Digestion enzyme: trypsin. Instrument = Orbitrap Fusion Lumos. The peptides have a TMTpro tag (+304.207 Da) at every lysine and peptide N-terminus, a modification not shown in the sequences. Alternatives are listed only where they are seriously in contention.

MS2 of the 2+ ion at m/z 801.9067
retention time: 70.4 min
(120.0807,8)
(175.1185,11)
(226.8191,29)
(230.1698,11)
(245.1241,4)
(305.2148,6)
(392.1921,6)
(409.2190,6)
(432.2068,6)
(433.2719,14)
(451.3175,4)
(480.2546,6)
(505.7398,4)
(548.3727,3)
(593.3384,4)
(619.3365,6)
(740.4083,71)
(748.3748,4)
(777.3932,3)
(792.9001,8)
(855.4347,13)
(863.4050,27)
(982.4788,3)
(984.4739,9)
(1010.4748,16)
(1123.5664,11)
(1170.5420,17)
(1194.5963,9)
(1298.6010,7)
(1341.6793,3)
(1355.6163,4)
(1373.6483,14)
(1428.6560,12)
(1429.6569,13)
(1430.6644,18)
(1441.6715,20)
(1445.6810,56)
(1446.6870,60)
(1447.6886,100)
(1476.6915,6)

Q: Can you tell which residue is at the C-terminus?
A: Arginine, symbol R.

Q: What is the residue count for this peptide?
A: Peptide length = 11 residues.

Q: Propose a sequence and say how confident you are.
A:
- QGEEDFLAFSR | 0.99

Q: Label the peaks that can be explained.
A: 740.4083 (y6) | 863.4050 (b5) | 1170.5420 (y10) | 1010.4748 (b6) | 433.2719 (b1) | 855.4347 (y7) | 1123.5664 (b7) | 175.1185 (y1) | 1194.5963 (b8) | 984.4739 (y8) | 792.9001 (precursor-H2O²⁺) | 120.0807 (imm(F)) | 619.3365 (b3) | 480.2546 (y4) | 305.2148 (cleaved tag) | 409.2190 (y3) | 392.1921 (y3-NH3) | 245.1241 (y2-NH3) | 748.3748 (b4) | 593.3384 (y5) | 982.4788 (a6)

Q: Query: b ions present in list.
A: b1, b3, b4, b5, b6, b7 and b8.

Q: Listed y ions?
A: y1, y3, y4, y5, y6, y7, y8 and y10.

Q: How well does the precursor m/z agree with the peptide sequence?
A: Calculated m/z 801.9078 implies an error of -1.4 ppm.

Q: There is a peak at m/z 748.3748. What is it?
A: The ion b4 gives the peak at m/z 748.3748; it corresponds to the first 4 residues (QGEE), charge 1+.